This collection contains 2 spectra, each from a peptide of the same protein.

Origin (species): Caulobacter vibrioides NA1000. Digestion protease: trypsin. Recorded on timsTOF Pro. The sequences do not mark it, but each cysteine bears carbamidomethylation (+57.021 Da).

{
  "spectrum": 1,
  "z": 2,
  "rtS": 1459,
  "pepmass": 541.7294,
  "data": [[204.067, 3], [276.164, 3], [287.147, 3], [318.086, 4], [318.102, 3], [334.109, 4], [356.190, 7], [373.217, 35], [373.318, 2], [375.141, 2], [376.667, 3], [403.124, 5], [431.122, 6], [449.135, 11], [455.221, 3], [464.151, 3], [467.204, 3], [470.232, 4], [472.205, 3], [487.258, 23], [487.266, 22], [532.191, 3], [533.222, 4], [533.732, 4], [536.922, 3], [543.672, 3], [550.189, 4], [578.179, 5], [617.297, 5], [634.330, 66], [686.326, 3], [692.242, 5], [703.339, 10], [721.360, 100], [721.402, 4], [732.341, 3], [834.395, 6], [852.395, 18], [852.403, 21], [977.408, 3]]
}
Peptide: DDMSFNPTR (0.99)
Annotation: 721.360 y6+; 634.330 y5+; 373.217 y3+; 487.266 y4+; 852.403 y7+; 449.135 b4+; 703.339 y6-H2O+; 356.190 y3-NH3+; 834.395 y7-H2O+; 431.122 b4-H2O+; 617.297 y5-NH3+; 692.242 b6-H2O+; 533.222 prec-NH3++; 334.109 a3+; 470.232 y4-NH3+; 276.164 y2+

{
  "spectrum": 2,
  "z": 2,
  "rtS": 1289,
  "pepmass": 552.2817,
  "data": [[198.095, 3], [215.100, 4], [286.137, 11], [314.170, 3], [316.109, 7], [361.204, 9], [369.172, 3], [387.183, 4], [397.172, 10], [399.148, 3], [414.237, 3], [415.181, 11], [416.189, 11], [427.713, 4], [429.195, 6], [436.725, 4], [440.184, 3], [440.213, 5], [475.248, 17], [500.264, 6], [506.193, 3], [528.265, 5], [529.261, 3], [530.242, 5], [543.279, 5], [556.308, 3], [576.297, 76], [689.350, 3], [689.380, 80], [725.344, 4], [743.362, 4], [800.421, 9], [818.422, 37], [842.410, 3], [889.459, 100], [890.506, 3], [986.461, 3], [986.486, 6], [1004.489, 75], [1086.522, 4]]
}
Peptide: VDAQ(deam)ITNVDK (0.99)
Annotation: 889.459 y8+; 689.380 y6+; 576.297 y5+; 1004.489 y9+; 818.422 y7+; 475.248 y4+; 415.181 b4+; 286.137 b3+; 397.172 b4-H2O+; 361.204 y3+; 800.421 y7-H2O+; 429.195 internal-DAQ(deam)I; 986.486 y9-H2O+; 528.265 b5+; 543.279 prec-H2O++; 387.183 a4+; 743.362 b7+; 725.344 b7-H2O+; 215.100 b2+; 436.725 y8-NH3++; 842.410 b8+; 314.170 internal-AQ(deam)I

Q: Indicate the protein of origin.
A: 30S ribosomal protein S1 (CCNA_03702, A0A0H3CCW5).

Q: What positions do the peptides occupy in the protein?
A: DDMSFNPTR (3-11), VDAQITNVDK (512-521).

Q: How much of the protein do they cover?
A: Of 569 residues, they cover 19 (3%).